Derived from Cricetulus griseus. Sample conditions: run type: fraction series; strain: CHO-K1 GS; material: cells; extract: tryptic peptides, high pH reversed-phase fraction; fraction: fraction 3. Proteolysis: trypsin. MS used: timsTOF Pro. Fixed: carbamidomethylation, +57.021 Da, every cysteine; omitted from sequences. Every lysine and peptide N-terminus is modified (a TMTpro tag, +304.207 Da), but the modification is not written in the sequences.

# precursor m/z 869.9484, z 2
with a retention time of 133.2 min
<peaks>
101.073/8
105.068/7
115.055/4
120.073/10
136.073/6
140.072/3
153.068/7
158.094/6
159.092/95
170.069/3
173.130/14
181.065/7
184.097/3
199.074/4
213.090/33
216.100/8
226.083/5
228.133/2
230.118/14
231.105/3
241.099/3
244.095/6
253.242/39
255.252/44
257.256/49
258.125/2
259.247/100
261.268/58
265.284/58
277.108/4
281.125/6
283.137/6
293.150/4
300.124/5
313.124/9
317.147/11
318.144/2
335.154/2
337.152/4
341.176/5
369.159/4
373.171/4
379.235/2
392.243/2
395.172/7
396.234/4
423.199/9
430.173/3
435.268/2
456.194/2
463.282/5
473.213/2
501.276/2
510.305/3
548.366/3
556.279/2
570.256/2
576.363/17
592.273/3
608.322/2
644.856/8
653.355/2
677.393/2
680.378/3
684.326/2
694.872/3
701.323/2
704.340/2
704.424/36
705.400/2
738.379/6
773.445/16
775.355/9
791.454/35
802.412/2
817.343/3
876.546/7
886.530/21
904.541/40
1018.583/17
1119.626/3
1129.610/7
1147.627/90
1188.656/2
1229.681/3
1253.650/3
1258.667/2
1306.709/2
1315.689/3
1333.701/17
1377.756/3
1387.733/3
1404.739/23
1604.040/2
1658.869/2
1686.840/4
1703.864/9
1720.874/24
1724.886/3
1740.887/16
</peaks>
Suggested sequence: SALQSINEWASQT
Estimated probability: 99%
Close rivals: n/a
PTMs: only the fixed ones
Monoisotopic mass: 1737.8858 Da
Mass error: -2.1 ppm
Neutral mass: 1737.882 Da
Cleavage: one end was not made by the enzyme
Fragment assignments: imm. W 159.092, y3-H2O 317.147, y3 335.154, b1 392.243, int NEW 430.173, b2 463.282, int WASQ 473.213, a3 548.366, b3 576.363, y5 592.273, b4 704.424, b5-H2O 773.445, b5 791.454, y7-H2O 817.343, a6 876.546, b6-H2O 886.530, b6 904.541, b7 1018.583, a8 1119.626, b8-H2O 1129.610, b8 1147.627, b9-H2O 1315.689, b9 1333.701, b10 1404.739